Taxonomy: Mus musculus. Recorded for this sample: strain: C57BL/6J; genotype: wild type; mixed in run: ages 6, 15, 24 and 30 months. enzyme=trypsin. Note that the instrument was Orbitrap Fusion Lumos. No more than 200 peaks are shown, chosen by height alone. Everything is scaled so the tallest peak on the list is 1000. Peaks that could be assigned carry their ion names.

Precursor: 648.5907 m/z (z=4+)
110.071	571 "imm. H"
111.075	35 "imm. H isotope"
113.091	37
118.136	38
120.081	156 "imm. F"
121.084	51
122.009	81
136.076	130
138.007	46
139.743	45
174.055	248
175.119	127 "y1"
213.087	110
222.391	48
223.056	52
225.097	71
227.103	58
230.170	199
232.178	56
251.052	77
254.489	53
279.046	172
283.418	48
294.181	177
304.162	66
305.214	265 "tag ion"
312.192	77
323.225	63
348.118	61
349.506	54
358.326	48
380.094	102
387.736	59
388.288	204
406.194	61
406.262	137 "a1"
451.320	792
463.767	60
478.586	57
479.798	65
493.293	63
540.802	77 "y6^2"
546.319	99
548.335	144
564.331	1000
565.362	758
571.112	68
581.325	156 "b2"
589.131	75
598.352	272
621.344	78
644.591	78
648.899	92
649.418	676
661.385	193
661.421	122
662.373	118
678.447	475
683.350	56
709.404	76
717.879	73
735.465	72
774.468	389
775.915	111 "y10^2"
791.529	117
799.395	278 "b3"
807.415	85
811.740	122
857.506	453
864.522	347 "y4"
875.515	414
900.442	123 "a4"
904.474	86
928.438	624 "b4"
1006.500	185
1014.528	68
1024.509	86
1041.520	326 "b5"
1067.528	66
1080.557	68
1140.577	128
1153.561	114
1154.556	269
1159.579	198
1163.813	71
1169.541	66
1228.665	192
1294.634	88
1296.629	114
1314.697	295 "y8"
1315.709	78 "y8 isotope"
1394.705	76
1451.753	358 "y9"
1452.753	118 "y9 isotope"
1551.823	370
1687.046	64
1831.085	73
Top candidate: [TMTpro]-EFW[Dioxidation]EIVHSFTDEQK[TMTpro]R - good, 90%
Modifications: a TMTpro tag on the N-terminus, dioxidation on W3 and a TMTpro tag on K14; Precursor error: +0.9 ppm; Bonds covered: 9 of 14; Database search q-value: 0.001; Protein: Ubiquitin-protein ligase E3A (Ube3a, O08759); Protein positions: 784-798; Protein's organism: Mus musculus; Measured neutral mass: 2590.334 Da; Order not shown by the fragments: E1-F2, S8-F9, T10-D11, E12-K14